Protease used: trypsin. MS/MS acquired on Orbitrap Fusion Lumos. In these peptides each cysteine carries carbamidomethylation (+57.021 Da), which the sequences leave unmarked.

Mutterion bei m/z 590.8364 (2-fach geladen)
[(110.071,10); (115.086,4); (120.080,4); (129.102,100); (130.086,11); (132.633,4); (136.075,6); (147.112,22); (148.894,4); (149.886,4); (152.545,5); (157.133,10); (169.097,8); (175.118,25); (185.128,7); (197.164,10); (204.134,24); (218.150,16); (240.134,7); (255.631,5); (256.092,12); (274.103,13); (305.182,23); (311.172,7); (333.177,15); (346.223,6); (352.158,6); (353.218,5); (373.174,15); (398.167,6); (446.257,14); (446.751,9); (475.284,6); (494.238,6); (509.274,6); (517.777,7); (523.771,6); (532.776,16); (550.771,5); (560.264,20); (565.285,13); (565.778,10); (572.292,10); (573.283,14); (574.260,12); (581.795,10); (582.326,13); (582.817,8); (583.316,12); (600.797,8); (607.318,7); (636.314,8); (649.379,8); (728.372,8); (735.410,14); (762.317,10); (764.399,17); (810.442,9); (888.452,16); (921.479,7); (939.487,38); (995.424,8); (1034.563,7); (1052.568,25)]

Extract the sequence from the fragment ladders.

Precursor: m/z 590.8364; charge: 2+; neutral mass: 1179.658 Da.

The y series is read from the C-terminus and starts from water plus a proton (19.018):
y1 147.112: +128.094 = K
y(n) 333.177: +186.065 = a gap that could be W, or A + D, or E + G
y(n) 446.257: +113.080 = L/I
y(n) 583.316: +137.059 = H
y(n) 810.442: +227.126 = a gap that could be A + R, or L/I + N, or Q + V
y(n) 939.487: +129.045 = E
y(n) 1052.568: +113.081 = L/I
Delta (MH+ - last y): 128.10 = K

b ions, from the N-terminus, starting at a proton (1.007):
b(n) 735.410: +734.403 = an unresolved gap
b(n) 1034.563: +299.153 = a gap that could be L/I + W
Step from the last b ion to MH+ less water: 128.09 = K

From these steps alone: KLE[gap 227.126]HL[gap 186.065]K. L = Leu or Ile.

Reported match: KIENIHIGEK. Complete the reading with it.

NI accounts for the 227.126 gap (calc. 227.127).
GE accounts for the 186.065 gap (calc. 186.064).
Total: 1179.661 Da calculated, 1179.658 Da from the precursor.

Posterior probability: 99%
Peak labels: 110.071 immonium H, 129.102 y1-H2O, 130.086 y1-NH3, 147.112 y1, 333.177 y3, 353.218 b3-H2O, 446.257 y4, 509.274 b9-NH3^2, 517.777 b9^2, 582.326 p-NH3^2, 583.316 y5, 735.410 b6, 810.442 y7, 921.479 y8-H2O, 939.487 y8, 1034.563 b9, 1052.568 y9